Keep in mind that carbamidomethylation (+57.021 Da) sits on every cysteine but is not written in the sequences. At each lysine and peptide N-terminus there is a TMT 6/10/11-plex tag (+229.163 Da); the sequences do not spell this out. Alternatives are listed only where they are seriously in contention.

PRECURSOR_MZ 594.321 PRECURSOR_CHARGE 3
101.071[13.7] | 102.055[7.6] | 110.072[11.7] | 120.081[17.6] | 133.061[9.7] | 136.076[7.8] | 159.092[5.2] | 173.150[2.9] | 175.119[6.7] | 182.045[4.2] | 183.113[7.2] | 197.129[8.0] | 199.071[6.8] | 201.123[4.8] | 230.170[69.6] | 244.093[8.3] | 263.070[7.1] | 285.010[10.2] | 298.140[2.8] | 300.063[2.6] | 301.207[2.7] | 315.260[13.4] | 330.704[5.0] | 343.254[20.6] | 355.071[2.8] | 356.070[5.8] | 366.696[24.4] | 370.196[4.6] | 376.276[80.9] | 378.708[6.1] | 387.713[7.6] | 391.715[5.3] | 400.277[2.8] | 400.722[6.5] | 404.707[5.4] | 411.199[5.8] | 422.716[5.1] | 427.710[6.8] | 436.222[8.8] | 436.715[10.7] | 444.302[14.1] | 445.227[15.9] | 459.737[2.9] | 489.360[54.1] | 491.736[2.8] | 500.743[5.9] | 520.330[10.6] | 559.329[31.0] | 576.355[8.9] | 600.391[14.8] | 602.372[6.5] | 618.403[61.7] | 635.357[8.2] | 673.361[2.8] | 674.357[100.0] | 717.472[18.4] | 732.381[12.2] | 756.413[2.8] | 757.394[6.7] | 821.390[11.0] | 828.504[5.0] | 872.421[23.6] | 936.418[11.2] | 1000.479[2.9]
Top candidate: ITDDM[Oxidation]DQVELK (confidence 0.99)
Elemental formula: C70[13C]8H131N15[15N]2O27S
Calculated mass: 1779.9330 Da
Bond coverage: 10 of 10
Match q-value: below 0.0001
Organism: Mus musculus
Neutral mass: 1779.941 Da
Residues whose order the peaks leave open: none
Marked peaks:
101.071  Imm-Q
102.055  Imm-E
230.170  cleaved tag
244.093  DQ internal
263.070  DM[Oxidation] internal
315.260  a1
343.254  b1
376.276  y1
444.302  b2
489.360  y2
559.329  b3
600.391  y3-18
618.403  y3
674.357  b4
717.472  y4
757.394  b5-64
821.390  b5
828.504  y5-17
872.421  b6-64
936.418  b6
1000.479  b7-64

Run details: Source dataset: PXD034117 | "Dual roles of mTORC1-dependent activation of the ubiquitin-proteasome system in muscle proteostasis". Taxonomy: Mus musculus. Sample conditions: material: skeletal muscle. Proteins were proteolysed with trypsin. The peptides were measured on Q Exactive HF.